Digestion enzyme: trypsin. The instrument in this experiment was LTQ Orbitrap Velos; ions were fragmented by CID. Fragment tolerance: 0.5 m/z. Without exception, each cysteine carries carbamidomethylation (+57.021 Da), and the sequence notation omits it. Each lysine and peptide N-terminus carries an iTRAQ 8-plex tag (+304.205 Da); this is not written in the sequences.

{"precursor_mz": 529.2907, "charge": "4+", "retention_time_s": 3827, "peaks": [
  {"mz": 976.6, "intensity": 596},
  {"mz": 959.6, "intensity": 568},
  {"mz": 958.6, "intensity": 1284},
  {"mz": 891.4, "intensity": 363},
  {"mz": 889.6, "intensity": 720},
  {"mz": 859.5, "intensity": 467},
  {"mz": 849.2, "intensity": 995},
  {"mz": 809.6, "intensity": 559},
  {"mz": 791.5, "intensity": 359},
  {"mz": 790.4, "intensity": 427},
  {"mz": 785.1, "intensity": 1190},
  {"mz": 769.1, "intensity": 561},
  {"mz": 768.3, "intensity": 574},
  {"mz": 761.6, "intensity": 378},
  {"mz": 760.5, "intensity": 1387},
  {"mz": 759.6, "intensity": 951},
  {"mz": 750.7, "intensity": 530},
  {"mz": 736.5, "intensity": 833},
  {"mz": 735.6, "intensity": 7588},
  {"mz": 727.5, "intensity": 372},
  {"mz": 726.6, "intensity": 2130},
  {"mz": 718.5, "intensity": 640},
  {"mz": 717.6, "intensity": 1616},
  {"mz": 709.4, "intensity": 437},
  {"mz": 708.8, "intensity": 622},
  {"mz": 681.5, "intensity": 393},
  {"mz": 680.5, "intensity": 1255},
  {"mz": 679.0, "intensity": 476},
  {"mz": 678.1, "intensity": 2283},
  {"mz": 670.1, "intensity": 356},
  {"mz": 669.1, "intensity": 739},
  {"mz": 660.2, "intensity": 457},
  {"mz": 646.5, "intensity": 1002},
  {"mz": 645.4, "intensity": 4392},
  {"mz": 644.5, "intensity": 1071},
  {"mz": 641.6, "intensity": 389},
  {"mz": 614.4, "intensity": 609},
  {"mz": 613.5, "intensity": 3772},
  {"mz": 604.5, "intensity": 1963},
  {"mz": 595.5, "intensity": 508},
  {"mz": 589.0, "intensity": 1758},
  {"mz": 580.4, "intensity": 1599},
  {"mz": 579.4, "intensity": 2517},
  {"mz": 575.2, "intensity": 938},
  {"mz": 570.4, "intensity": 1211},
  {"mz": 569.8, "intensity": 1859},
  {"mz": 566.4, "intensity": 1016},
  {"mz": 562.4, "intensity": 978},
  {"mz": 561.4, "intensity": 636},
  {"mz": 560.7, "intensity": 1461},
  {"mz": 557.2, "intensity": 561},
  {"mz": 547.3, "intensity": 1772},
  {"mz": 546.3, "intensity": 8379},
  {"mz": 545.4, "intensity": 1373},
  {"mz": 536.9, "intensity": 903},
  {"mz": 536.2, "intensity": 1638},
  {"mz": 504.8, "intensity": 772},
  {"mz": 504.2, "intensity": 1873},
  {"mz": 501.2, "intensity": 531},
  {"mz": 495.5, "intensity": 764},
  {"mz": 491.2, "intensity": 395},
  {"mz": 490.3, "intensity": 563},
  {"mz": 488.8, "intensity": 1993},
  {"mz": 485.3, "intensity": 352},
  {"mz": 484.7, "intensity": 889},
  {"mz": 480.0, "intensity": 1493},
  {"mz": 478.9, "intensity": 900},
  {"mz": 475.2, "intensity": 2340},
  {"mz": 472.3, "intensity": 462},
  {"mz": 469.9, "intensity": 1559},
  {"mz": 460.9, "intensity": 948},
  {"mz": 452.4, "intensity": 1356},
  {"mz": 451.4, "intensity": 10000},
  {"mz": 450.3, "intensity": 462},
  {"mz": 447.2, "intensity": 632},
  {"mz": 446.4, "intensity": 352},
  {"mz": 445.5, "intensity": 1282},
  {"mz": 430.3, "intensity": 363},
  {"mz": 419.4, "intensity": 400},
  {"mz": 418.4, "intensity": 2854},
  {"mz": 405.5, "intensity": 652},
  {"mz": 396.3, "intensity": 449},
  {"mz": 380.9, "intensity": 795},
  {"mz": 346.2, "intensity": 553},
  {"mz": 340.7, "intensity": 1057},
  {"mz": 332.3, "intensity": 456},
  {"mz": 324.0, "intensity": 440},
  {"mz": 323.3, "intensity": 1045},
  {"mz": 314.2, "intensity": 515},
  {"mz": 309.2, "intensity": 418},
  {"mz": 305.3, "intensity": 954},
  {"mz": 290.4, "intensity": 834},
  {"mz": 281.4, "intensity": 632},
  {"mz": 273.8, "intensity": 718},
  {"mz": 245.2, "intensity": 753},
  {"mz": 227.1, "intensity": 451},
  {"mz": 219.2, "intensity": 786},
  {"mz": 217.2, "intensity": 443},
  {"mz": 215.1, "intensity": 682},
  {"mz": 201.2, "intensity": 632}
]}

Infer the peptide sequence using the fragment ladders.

Neutral mass 2113.134 Da (precursor m/z 529.2907, 4+).

y-ion ladder, read starting at the C-terminus, from H2O plus a proton (19.018):
y1 451.4: +432.4 = K(+304.21)
y2 579.4: +128.0 = Q
y3 680.5: +101.1 = T
y4 809.6: +129.1 = E
Gap between the last y ion and the whole peptide (MH+): 1304.5 = residues left unassigned

The b ladder begins at 1.007 (a proton) and is read from the N-terminus:
b1 418.4: +417.4 = L/I with the terminal +304.21
b(n) 546.3: +127.9 = a gap, perhaps Q, or A + G
b(n) 645.4: +99.1 = V
b(n) 760.5: +115.1 = D
b(n) 889.6: +129.1 = E
b(n) 976.6: +87.0 = S

b 976.6 plus y 809.6 differs from the neutral mass plus two protons by 328.9 = residues left unassigned

Putting the steps together: L<127.9>VDES<328.9>ETQK. This is not a full sequence. L stands for leucine or isoleucine, which have the same mass.

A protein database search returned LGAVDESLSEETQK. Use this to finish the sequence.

127.9: GA, 128.059 by calculation
328.9: LSE, 329.159 by calculation
The peptide's calculated mass is 2113.136 Da.

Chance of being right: 99%
Identified fragments: 290.4 is y2^2; 418.4 is b1; 419.4 is b1 isotope; 451.4 is y1; 452.4 is y1 isotope; 469.9 is y5^2; 480.0 is b7-H2O^2; 488.8 is b7^2; 545.4 is b8^2; 546.3 is b3; 547.3 is b3 isotope; 562.4 is y2-NH3; 569.8 is y7^2; 579.4 is y2; 589.0 is b9^2; 604.5 is y8-H2O^2; 613.5 is y8^2; 644.5 is b10-H2O^2; 645.4 is b4; 646.5 is b4 isotope; 678.1 is y9^2; 680.5 is y3; 681.5 is y3 isotope; 735.6 is y10^2; 759.6 is b12-H2O^2; 760.5 is b5; 761.6 is b5 isotope; 785.1 is y11^2; 809.6 is y4; 849.2 is y13^2; 889.6 is b6; 958.6 is b7-H2O; 959.6 is b7-H2O isotope; 976.6 is b7